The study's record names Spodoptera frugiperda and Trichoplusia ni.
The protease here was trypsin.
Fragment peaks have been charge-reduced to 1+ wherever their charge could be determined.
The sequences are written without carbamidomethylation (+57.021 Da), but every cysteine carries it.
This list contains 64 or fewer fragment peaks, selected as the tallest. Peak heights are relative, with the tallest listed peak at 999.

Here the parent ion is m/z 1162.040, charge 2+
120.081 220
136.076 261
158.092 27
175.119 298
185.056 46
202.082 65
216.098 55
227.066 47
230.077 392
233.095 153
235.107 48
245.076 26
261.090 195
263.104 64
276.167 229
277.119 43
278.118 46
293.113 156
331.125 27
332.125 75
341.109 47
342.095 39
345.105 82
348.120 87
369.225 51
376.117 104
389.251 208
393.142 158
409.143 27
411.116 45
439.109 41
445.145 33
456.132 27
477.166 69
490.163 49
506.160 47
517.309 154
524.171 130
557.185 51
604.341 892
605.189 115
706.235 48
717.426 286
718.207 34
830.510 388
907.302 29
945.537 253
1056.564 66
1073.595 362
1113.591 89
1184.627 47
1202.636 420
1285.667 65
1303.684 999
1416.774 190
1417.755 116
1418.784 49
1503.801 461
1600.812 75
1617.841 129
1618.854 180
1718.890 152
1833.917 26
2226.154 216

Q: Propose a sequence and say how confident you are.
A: MEDNDTNSLTEQDLISQLTR
Match confidence: confident, 99%

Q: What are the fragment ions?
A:
y1-NH3 158.092
y1 175.119
int(NS) 202.082
int(TN) 216.098
int(ED-H2O) 227.066
int(DN) 230.077
a2 233.095
int(ED) 245.076
b2 261.090
y2 276.167
int(NDT) 331.125
int(DND) 345.105
a3 348.120
b3 376.117
y3 389.251
b4 490.163
y4 517.309
y5 604.341
b5 605.189
b6 706.235
y6 717.426
y7 830.510
b8 907.302
y8 945.537
y9-NH3 1056.564
y9 1073.595
y10-H2O 1184.627
y10 1202.636
y11-H2O 1285.667
y11 1303.684
y12 1416.774
y13 1503.801
y14-NH3 1600.812
y14 1617.841
y14 isotope 1618.854
y15 1718.890
y16 1833.917